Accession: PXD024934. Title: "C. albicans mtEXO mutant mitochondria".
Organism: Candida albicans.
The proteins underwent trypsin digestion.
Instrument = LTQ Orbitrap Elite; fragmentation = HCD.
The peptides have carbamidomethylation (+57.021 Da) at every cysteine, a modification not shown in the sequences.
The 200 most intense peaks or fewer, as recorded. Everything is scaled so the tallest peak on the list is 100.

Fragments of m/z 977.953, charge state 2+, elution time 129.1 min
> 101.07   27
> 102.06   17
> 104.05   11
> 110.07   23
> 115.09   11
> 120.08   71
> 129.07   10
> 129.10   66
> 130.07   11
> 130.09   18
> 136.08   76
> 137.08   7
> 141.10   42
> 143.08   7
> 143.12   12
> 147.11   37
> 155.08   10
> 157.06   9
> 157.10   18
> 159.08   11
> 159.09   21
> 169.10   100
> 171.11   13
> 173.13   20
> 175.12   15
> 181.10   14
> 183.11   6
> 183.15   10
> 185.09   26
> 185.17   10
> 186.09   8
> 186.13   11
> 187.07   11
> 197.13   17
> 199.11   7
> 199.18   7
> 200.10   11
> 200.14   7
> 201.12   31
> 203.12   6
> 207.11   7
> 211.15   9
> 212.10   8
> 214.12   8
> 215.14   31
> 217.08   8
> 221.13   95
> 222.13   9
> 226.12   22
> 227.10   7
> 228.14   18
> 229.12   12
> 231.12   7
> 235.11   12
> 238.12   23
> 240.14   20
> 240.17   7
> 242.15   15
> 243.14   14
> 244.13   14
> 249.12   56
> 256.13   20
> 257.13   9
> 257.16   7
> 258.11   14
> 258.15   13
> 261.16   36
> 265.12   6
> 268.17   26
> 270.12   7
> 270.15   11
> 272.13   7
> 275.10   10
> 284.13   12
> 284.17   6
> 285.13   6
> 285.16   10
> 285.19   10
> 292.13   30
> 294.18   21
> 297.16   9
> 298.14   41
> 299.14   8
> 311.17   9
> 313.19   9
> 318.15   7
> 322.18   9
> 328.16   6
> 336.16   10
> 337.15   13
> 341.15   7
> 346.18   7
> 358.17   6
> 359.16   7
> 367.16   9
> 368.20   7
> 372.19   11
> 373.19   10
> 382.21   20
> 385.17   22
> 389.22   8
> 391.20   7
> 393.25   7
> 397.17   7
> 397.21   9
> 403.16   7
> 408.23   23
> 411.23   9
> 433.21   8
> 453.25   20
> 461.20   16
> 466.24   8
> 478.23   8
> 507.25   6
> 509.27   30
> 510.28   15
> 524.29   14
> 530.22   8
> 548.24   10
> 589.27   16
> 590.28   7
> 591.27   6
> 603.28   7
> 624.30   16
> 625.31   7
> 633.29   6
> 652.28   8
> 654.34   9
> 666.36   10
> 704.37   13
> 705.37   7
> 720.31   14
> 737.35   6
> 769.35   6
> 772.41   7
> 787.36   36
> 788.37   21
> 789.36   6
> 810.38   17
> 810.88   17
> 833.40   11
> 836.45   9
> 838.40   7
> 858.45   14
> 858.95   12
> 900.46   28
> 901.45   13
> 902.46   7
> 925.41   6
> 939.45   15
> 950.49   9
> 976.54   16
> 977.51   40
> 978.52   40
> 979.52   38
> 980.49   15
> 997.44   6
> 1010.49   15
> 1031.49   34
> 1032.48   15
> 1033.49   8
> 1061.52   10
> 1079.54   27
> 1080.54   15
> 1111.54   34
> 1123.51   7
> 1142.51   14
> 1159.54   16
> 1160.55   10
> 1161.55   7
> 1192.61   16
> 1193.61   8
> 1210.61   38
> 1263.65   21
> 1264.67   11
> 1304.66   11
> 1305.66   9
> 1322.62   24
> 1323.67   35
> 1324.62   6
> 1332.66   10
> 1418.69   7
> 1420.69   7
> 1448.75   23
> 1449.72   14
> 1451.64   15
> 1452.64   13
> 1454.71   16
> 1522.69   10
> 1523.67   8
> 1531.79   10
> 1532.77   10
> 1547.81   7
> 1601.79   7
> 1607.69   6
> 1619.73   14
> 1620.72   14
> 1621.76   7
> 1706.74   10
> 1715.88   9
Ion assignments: Q immonium 101.07, E immonium 102.06, M immonium 104.05, F immonium 120.08, y1-H2O 129.10, y1-NH3 130.09, Y immonium 136.08, Y immonium iso1 137.08, y1 147.11, a2 221.13, a2 iso1 222.13, b2-H2O 231.12, internal SPA-H2O 238.12, y2-NH3 244.13, b2 249.12, internal SPA 256.13, y2 261.16, internal PAE 298.14, internal PAE iso1 299.14, b3-H2O 318.15, b3 336.16, internal QMI 373.19, internal SPAE 385.17, y3-NH3 391.20, y3 408.23, b4 433.21, internal PAEY 461.20, y8-H2O 2+ 507.25, y4 509.27, y4 iso1 510.28, internal PAEYQ 589.27, y5 624.30, b6 633.29, internal PAEYQM 720.31, y6-H2O 769.35, y6 787.36, y6 iso1 788.37, y6 iso2 789.36, y13 2+ 810.38, y13 2+ iso1 810.88, y7 900.46, y8 1031.49, y9-NH3 1142.51, y9 1159.54, y9 iso1 1160.55, y9 iso2 1161.55, y10 1322.62, y11 1451.64, y11 iso1 1452.64, y12 1522.69, y13 1619.73
Candidates, best first:
1. TFSPAEYQMIYDTFNK (confident)
Modified residues: none
Calculated mass: 1953.8819 Da
Bonds covered: 14 of 15
Taxon: Candida albicans
Measured neutral mass: 1953.891 Da
Stretches of unproven order: T1-F2